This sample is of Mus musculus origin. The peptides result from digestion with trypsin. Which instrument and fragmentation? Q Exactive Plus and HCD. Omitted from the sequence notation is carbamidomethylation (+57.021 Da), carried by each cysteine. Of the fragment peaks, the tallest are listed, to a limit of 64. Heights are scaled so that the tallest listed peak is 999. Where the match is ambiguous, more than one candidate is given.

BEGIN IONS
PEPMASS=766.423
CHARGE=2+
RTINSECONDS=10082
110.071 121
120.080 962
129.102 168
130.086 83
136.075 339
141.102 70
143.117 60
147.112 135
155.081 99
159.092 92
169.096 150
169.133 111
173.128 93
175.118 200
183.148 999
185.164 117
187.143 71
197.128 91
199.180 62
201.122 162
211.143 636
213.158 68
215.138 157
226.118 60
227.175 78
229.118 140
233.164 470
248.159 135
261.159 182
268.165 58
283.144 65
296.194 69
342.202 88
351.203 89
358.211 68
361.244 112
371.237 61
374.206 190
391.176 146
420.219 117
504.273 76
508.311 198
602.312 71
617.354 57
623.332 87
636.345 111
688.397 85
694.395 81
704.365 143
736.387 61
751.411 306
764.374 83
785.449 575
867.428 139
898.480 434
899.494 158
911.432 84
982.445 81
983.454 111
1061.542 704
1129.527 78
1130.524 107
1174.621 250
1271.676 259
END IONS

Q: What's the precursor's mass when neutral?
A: The neutral mass is 1530.831 Da, from (m/z − 1.00728) × 2.

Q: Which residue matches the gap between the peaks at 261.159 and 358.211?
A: With a residue mass of 97.053, proline (P) matches the gap of 97.052.

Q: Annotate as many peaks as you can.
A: 147.112 -> y1 +K | 248.159 -> y2 +T | 361.244 -> y3 +L | 508.311 -> y4 +F | 694.395 -> y5 +W | 751.411 -> y6 +G | 898.480 -> y7 +F | 1061.542 -> y8 +Y | 1174.621 -> y9 +L | 1271.676 -> y10 +P | 636.345 -> y10^2 | 261.159 -> b2 +FL | 358.211 -> b3 +P | 129.102 -> y1-18 | 130.086 -> y1-17 | 233.164 -> a2 | 183.148 -> internal LP-28 | 187.143 -> internal LT-28 | 197.128 -> internal LT-18 | 211.143 -> internal LP | 215.138 -> internal LT | 374.206 -> internal PLY | 391.176 -> internal FGW | 764.374 -> internal PLYFGW | 120.080 -> imm(F) | 136.075 -> imm(Y) | 159.092 -> imm(W)

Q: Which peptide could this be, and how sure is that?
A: FLPLYFGWFLTK
P(correct): 99%